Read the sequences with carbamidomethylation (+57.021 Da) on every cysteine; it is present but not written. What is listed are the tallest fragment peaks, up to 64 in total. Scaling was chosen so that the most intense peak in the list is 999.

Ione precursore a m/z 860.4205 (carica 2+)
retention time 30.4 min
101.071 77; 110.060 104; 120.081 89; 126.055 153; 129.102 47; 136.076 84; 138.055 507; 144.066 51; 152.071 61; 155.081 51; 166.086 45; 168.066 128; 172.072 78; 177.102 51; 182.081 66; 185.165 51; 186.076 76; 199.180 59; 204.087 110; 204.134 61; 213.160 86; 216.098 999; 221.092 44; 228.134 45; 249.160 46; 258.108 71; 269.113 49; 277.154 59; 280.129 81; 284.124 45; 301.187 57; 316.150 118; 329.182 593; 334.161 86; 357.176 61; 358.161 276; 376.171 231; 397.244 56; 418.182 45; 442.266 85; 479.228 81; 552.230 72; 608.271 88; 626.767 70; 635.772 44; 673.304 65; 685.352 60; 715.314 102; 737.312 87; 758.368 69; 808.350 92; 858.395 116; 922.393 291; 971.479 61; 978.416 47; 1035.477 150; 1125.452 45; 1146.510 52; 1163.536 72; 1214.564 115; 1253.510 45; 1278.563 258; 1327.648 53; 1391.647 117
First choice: TNIIDQINAEQ(deam)M(ox)QGK (80%) or TNIIDQINAEQM(ox)Q(deam)GK (5%)
The peaks do not settle the modification site.
Protein's organism: Legionella pneumophila | Observed mass: 1718.826 Da
Identified fragments for the first candidate:
m/z 101.07: imm Q
m/z 129.10: y_1-18
m/z 204.13: y_2
m/z 216.10: b_2
m/z 228.13: int NI
m/z 301.19: a_3
m/z 329.18: b_3
m/z 357.18: int IDQ
m/z 442.27: b_4
m/z 479.23: y_4
m/z 608.27: y_5
m/z 685.35: b_6
m/z 737.31: y_6
m/z 808.35: y_7
m/z 858.40: y_8-64
m/z 922.39: y_8
m/z 971.48: y_9-64
m/z 1035.48: y_9
m/z 1146.51: y_10-17
m/z 1163.54: y_10
m/z 1214.56: y_11-64
m/z 1278.56: y_11
m/z 1327.65: y_12-64
m/z 1391.65: y_12

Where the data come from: The sample was prepared from Legionella pneumophila. The proteins had been digested by trypsin. Instrument: Q Exactive (fragmentation by HCD).